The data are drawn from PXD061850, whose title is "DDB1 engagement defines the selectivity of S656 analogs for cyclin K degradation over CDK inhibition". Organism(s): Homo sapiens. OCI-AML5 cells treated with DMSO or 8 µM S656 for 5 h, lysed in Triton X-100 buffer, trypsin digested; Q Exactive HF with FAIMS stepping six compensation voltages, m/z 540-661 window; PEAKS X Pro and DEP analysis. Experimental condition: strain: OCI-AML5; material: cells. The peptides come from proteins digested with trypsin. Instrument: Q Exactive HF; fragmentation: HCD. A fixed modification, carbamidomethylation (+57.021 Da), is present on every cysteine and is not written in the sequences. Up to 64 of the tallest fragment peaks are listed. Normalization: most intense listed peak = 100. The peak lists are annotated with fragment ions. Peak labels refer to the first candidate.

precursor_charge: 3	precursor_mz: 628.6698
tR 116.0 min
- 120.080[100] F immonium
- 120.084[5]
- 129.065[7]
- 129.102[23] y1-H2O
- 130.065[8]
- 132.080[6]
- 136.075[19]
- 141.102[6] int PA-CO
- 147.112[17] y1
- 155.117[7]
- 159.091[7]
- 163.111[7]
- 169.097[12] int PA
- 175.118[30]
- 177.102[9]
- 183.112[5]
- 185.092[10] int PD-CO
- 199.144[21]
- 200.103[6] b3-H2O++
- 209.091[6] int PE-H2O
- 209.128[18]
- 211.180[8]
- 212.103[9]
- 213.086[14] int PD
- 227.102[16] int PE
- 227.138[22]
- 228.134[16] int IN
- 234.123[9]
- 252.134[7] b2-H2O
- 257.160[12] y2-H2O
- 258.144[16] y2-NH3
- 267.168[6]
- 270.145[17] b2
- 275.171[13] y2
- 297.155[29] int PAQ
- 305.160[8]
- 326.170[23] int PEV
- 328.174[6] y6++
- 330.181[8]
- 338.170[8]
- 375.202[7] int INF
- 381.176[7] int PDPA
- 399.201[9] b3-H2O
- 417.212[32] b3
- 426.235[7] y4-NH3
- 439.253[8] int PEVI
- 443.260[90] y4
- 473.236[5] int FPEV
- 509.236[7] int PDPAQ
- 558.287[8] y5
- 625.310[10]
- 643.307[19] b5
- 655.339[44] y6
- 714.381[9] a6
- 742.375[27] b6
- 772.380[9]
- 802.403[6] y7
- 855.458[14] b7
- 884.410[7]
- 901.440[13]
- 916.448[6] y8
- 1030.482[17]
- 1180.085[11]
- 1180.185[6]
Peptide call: (+26.02)-DKFPEVIINFPDPAQK - 85%; or another sequence or form - 15%
Modifications: an acetaldehyde adduct on the N-terminus
Theoretical neutral mass: 1882.9829 Da
Precursor mass error: +2.5 ppm
Intensity explained: 69%
Bonds covered: 12 of 15
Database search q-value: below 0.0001
Neutral mass: 1882.988 Da
Order not fixed by the main ion series: D1-K2, P4-E5, P13-A14